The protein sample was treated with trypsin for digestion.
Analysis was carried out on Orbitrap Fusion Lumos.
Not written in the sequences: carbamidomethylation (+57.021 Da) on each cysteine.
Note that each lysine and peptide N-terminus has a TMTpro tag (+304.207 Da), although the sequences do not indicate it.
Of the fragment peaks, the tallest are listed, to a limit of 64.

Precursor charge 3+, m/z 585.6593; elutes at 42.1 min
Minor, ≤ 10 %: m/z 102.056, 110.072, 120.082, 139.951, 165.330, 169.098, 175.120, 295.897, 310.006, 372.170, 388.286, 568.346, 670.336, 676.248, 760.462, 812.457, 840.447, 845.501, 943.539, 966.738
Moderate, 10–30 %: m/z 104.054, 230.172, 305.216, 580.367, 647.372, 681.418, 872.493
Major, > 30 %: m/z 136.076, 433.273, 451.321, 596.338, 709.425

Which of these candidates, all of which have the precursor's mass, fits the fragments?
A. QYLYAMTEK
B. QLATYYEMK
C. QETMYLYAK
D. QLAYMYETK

Pick A, QYLYAMTEK. Matched b and y ions stand at 9 for A, 2 for B, 2 for C and 3 for D.

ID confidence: 90%
Labelled peaks:
451.321 y(1)
580.367 y(2)
681.418 y(3)
812.457 y(4)
433.273 b(1)
596.338 b(2)
709.425 b(3)
872.493 b(4)
943.539 b(5)
568.346 a(2)
102.056 imm(E)
104.054 imm(M)
136.076 imm(Y)
305.216 intact tag